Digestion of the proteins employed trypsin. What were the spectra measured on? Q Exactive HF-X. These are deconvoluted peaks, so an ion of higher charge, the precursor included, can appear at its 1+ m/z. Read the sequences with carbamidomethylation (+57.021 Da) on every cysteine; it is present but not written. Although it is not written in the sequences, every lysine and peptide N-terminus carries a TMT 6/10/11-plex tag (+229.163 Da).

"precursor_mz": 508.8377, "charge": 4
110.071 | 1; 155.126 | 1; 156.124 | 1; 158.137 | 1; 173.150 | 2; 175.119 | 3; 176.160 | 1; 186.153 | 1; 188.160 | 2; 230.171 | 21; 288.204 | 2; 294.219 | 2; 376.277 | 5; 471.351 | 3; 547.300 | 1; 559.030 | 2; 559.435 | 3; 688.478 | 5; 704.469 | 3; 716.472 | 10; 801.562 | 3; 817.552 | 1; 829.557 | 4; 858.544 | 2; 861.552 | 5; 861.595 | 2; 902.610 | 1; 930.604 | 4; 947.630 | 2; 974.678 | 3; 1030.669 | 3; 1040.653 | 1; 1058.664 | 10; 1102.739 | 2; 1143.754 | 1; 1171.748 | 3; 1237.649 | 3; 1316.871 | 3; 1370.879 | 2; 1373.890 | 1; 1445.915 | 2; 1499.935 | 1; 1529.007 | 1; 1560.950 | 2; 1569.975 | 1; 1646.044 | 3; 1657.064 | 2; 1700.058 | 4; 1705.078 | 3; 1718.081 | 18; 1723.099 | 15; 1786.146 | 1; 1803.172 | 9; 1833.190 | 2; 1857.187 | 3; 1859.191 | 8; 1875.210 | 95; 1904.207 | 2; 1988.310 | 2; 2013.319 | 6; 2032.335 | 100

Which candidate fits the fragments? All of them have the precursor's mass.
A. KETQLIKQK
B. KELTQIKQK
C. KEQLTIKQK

B - KELTQIKQK. b and y ions that find a matching peak: 11 for A, 14 for B and 11 for C.

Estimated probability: 0.99
Explained peaks: cleaved tag (230.171) | b1^2 (294.219) | y1 (376.277) | a1 (559.435) | a2 (688.478) | b2 (716.472) | a3 (801.562) | b3 (829.557) | y3 (861.595) | a4 (902.610) | b4 (930.604) | y4 (974.678) | a5 (1030.669) | b5-H2O (1040.653) | b5 (1058.664) | y5 (1102.739) | a6 (1143.754) | b6 (1171.748) | y7 (1316.871) | y8 (1445.915) | b7 (1529.007) | b8 (1657.064) | precursor (2032.335)